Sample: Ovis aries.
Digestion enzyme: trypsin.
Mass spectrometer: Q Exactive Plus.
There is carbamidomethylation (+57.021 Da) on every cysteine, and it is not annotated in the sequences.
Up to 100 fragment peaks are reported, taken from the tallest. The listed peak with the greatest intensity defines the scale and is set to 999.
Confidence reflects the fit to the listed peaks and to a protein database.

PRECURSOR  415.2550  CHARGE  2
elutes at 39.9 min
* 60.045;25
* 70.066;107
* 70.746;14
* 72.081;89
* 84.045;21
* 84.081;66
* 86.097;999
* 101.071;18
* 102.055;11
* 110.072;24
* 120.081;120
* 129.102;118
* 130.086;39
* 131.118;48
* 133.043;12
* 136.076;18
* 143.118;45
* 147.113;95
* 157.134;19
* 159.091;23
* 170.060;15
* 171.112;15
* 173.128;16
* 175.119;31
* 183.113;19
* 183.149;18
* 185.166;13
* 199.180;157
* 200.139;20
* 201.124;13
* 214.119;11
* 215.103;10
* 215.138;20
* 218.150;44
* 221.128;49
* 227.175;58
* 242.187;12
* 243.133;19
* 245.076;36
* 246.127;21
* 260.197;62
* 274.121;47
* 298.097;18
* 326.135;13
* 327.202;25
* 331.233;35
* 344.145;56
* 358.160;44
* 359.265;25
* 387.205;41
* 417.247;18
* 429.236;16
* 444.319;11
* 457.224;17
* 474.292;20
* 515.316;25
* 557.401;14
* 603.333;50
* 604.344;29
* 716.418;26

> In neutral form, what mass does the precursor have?
828.495 Da. Working: subtract the proton mass 1.00728 from the m/z, then multiply by 2.

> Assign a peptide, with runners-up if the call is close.
1. LLEDVLK (99%)

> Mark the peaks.
72.081 = imm V, 84.045 = imm E-H2O, 84.081 = imm K-NH3, 86.097 = imm L/I, 102.055 = imm E, 129.102 = y1-H2O, 130.086 = y1-NH3, 147.113 = y1, 199.180 = a2, 215.103 = int DV, 215.138 = int LE-CO, 227.175 = b2, 242.187 = y2-H2O, 243.133 = int LE, 245.076 = int ED, 260.197 = y2, 326.135 = int EDV-H2O, 344.145 = int EDV, 358.160 = int LED, 359.265 = y3, 474.292 = y4, 603.333 = y5, 716.418 = y6

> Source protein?
Uncharacterized protein (LOC105613829, A0AC11CB06), residues 572 to 578; number of other genes with the same peptide: 1.